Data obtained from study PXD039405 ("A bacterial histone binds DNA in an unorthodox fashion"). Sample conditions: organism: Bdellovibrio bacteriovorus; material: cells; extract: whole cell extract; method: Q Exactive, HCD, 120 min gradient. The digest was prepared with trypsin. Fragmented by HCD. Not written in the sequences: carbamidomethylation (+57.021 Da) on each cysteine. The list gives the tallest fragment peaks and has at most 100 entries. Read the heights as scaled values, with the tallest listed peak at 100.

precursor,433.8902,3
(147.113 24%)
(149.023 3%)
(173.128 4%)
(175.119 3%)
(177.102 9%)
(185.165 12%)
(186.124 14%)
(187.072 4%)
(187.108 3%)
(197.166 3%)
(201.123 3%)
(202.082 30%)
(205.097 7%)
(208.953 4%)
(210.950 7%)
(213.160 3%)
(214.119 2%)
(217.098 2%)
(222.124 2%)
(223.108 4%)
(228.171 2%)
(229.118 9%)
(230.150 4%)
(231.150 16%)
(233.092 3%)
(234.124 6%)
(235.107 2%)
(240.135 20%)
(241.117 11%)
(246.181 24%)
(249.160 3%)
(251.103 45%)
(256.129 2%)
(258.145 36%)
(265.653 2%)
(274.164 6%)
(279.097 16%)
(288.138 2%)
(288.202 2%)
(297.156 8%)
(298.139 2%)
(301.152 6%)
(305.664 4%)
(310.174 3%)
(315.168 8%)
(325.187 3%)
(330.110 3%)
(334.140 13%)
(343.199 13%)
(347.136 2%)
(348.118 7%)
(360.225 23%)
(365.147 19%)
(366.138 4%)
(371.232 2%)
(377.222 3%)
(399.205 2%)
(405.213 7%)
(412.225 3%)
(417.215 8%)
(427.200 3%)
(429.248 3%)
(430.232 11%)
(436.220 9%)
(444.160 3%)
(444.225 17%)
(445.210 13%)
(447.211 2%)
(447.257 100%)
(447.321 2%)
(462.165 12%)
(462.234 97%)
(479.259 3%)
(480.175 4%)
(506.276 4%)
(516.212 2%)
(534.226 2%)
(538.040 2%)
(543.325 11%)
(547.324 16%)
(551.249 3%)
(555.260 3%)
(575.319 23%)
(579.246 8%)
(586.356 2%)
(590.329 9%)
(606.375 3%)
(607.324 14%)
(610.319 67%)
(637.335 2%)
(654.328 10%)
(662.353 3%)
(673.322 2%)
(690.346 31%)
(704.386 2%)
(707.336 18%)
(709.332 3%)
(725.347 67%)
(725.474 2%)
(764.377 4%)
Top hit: KEGFIDYSNVK (prob. 99%)
Elemental formula: C59H90N14O19 | Calculated monoisotopic mass: 1298.6507 Da | Error: -1.5 ppm | Bond coverage: 9 of 10 | Protein match: Large ribosomal subunit protein uL24 (rplX, Q6MPB7) | Protein positions: 55-65 | Protein's organism: Bdellovibrio bacteriovorus
Ions assigned: [(147.113, "y1"), (246.181, "y2"), (360.225, "y3"), (447.257, "y4"), (610.319, "y5"), (305.664, "y5(2+)"), (725.347, "y6"), (258.145, "b2"), (315.168, "b3"), (462.234, "b4"), (575.319, "b5"), (690.346, "b6"), (228.171, "y2-H2O"), (343.199, "y3-NH3"), (429.248, "y4-H2O"), (430.232, "y4-NH3"), (707.336, "y6-H2O"), (240.135, "b2-H2O"), (241.117, "b2-NH3"), (297.156, "b3-H2O"), (298.139, "b3-NH3"), (444.225, "b4-H2O"), (445.210, "b4-NH3"), (223.108, "b4-NH3(2+)"), (673.322, "b6-NH3"), (230.150, "a2"), (547.324, "a5"), (662.353, "a6"), (177.102, "int GF-CO"), (186.124, "int NV-CO"), (187.072, "int EG"), (201.123, "int ID-CO"), (202.082, "int SN"), (205.097, "int GF"), (214.119, "int NV"), (229.118, "int ID"), (233.092, "int YS-H2O"), (251.103, "int YS"), (279.097, "int DY"), (301.152, "int SNV"), (334.140, "int EGF"), (347.136, "int YSN-H2O"), (365.147, "int YSN"), (480.175, "int DYSN")]